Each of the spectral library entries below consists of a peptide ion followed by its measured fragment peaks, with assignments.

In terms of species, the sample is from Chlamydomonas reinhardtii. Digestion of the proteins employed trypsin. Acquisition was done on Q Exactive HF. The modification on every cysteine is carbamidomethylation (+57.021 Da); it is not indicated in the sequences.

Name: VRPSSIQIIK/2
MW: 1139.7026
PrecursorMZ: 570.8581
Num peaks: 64
129.102 5 y1-18
130.086 2 y1-17
136.075 6
147.112 4 y1
175.118 6
235.144 4
239.150 3 b2-17
256.172 2
260.196 5 y2
270.107 2
285.154 2
314.147 3
338.178 3
341.142 1
356.193 2
400.218 2
418.229 7
430.266 2
456.227 4
458.253 11
468.291 3
483.249 2
491.255 3
492.798 1
513.262 3 internal PSSIQ
527.289 9 b5
532.271 3
540.306 2
553.322 1
566.288 7
585.276 2
597.337 5
600.313 2
606.282 4
612.379 2 a6
618.352 5
640.378 24 b6
650.372 3
657.392 2
674.369 3
677.318 5
679.338 3
682.290 5
691.372 11
695.397 3
723.339 3
740.428 8
750.395 4
768.433 87 b7
781.370 7
816.446 4
828.492 21
840.458 3
853.526 56 a8
868.449 8
879.415 14
881.518 53 b8
885.534 10 y8
917.346 9
941.516 4
966.602 21 a9
994.602 12 b9
1123.613 7
1141.627 100
Assignment confidence: secure, 99%

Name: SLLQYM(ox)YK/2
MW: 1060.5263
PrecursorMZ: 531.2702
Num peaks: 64
120.081 3
136.075 5 imm Y
141.102 3
147.113 6 y1
155.081 5
157.133 9
169.097 4
173.128 60 a2
175.072 2
175.119 12
185.129 5
199.180 3
201.123 23 b2
219.136 3
226.119 3
230.081 4
242.150 10
247.107 2
254.149 6
257.197 6
259.165 3
284.121 2
286.141 3
288.202 25
310.175 16 y2
311.105 8
323.134 2
341.219 2
350.702 5
359.263 2
385.206 2
391.193 4
393.213 15 y3-64
405.212 9 internal LQY
413.205 8
422.138 8
439.163 4 internal QYM(ox)
457.212 24 y3
488.245 4
491.354 2
503.318 6
514.297 3
543.314 3
552.249 7 internal LQYM(ox)
556.278 60 y4-64
575.301 15
577.294 18
620.272 76 y4
667.312 43
676.361 21
684.332 38 y5-64
690.320 20
700.397 52
731.306 52 y5-17
748.332 39 y5
761.361 30
787.415 19
797.419 100 y6-64
805.402 32
858.412 7
861.419 57 y6
874.460 99
962.495 45
1025.501 49
Assignment confidence: secure, 99%

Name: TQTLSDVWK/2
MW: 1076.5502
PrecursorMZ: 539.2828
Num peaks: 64
119.082 14
120.081 15
129.102 23 y1-18
130.087 9 y1-17
136.076 24
141.102 5
143.118 5
147.113 17 y1
157.133 5
159.091 16 imm W
171.112 4
173.128 12
175.119 30
187.144 8
195.076 13
197.129 10
201.123 12
207.113 8
209.092 5
210.025 8
210.273 5
215.138 12
216.052 5
219.136 11
223.061 5
226.118 10
228.133 9
230.113 24 b2
233.164 5
240.136 7
242.149 5
246.156 5
249.158 15
251.149 7
272.167 7
288.171 6
299.062 19
301.059 18
302.142 9
316.161 8
322.187 13
333.191 61 y2
338.173 8
345.224 11
358.467 9
389.737 15
417.040 13
417.200 23 internal TLSD
432.260 20 y3
516.267 32
522.768 14
547.292 19 y4
561.291 35
586.328 22
616.355 33
634.318 100 y5
674.380 39
735.382 28
747.402 62 y6
800.469 35
848.450 90 y7
889.466 69
995.512 29
1514.799 83
Assignment confidence: secure, 99%